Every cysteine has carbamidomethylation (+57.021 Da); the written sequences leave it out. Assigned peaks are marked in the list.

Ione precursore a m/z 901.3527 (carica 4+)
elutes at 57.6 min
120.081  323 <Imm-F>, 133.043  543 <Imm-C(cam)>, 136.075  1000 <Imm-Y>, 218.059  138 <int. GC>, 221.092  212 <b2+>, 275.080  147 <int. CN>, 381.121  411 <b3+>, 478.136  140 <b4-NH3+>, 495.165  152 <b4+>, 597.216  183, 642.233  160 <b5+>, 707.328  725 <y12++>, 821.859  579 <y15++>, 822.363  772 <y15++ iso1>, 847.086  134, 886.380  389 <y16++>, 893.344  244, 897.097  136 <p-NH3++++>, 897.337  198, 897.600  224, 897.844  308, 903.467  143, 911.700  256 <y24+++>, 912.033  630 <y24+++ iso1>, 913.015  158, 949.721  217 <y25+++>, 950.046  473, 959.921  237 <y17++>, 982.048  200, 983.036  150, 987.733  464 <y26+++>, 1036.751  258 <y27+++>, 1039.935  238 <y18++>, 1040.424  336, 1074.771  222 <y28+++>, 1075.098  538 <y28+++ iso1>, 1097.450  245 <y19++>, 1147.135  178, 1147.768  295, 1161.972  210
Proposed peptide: YGCNFNNGGCHQDCFEGGDGSFLCGCRPGFR
Assignment confidence: 90%
Modified residues: only the fixed ones
Theoretical neutral mass: 3601.3863 Da
Precursor mass error: -1.3 ppm
Matched intensity: 73%
Cleavages seen: 12 of 30
Precursor neutral mass: 3601.382 Da

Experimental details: Organism: Homo sapiens. Sample conditions: extract: whole proteome; method: triplex SILAC (light/medium/heavy), basic reversed-phase fractionation, Q Exactive; silac mix: light lenalidomide 1 uM, medium lenalidomide 10 uM, heavy DMSO; fraction: 08. The protease used was trypsin. Fragmentation mode: HCD.